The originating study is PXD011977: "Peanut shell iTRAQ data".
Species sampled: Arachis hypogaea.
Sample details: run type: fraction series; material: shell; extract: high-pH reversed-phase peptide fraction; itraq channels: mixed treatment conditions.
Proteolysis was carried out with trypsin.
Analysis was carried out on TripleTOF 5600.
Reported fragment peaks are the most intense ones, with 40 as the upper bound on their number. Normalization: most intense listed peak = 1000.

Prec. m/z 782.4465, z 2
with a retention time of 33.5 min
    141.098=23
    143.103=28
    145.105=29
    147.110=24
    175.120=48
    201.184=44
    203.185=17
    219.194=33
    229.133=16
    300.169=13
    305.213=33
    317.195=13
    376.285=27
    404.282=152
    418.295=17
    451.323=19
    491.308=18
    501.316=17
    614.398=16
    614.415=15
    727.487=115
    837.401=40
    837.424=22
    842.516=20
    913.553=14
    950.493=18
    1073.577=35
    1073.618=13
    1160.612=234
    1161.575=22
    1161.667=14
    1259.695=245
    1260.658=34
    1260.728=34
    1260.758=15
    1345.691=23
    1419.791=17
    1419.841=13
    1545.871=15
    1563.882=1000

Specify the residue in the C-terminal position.
R = arginine.

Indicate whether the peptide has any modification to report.
Yes, modified as follows: an iTRAQ 8-plex tag on the N-terminus and carbamidomethylation on C3.

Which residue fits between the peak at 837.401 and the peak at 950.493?
A gap of 113.092 fits leucine or isoleucine (L/I), residue mass 113.084.

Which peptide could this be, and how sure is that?
(+304.21)-VSC(+57.02)ADILALAAR (85%)

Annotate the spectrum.
y1 +R (175.120); y3 +AA (317.195); y5 +AL (501.316); y6 +L (614.398); y7 +I (727.487); y8 +D (842.516); y9 +A (913.553); y10 +C(+57.02) (1073.577); y11 +S (1160.612); b1 +(+304.21)-V (404.282); b2 +S (491.308); b5 +C(+57.02)AD (837.401); b6 +I (950.493); y2-NH3 (229.133); y3-NH3 (300.169); a1 (376.285); precursor (1563.882); whole tag (305.213)

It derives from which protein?
Cationic peroxidase 2 (PNC2, P22196), residues 121 to 132 (not unique: other genes encoding it, 48).